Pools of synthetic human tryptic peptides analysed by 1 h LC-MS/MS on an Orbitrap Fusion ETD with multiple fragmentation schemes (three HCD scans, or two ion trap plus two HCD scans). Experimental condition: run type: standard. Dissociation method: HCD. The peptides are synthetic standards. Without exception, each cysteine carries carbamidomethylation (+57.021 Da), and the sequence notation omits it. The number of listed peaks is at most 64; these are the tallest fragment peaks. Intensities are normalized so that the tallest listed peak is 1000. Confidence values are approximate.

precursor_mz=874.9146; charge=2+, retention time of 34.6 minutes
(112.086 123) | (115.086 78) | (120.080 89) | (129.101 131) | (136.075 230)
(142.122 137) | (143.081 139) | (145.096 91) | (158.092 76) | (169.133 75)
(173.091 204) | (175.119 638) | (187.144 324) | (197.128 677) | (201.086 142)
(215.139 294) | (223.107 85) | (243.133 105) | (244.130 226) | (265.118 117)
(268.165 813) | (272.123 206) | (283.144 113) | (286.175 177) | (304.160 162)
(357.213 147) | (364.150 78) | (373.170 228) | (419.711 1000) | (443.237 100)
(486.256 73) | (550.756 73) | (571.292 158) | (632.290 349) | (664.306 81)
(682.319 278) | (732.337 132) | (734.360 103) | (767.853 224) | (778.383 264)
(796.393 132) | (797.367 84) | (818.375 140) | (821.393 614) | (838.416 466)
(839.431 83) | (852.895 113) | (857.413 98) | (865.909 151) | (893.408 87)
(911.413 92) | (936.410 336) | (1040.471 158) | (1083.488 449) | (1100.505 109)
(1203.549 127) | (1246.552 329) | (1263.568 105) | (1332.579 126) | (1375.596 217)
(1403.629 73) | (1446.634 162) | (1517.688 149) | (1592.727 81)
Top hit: LTAAEYFDSYQRER (confidence 0.99)
Modifications: none
Calculated monoisotopic mass: 1747.8166 Da
Error: -1.1 ppm
Share of listed intensity explained: 77%
Neutral mass: 1747.815 Da
Matched peaks:
268.165 b3-H2O
197.128 b2-H2O
175.119 y1
821.393 y6-NH3
838.416 y6
1083.488 y8-NH3
632.290 y9++
936.410 y7-NH3
1246.552 y9-NH3
187.144 a2
215.139 b2
778.383 b7-H2O
136.075 Y immonium
373.170 internal-TAAE
244.130 internal-TAA
767.853 y12++
1375.596 y10-NH3
272.123 internal-AAE
173.091 internal-TA
286.175 b3
304.160 y2
1446.634 y11-NH3
571.292 y4-NH3
865.909 parent-H2O++
1517.688 y12-NH3
357.213 b4
201.086 internal-AE
818.375 y13++
143.081 internal-AA
796.393 b7
732.337 y11++
112.086 R-NH3 immonium
1100.505 y8
1263.568 y9
734.360 y5-NH3
443.237 y3-NH3
911.413 b8
145.096 internal-TA-CO
120.080 F immonium
893.408 b8-H2O
115.086 internal-AA-CO
364.150 internal-AEY
158.092 y1-NH3
550.756 y8++
486.256 b5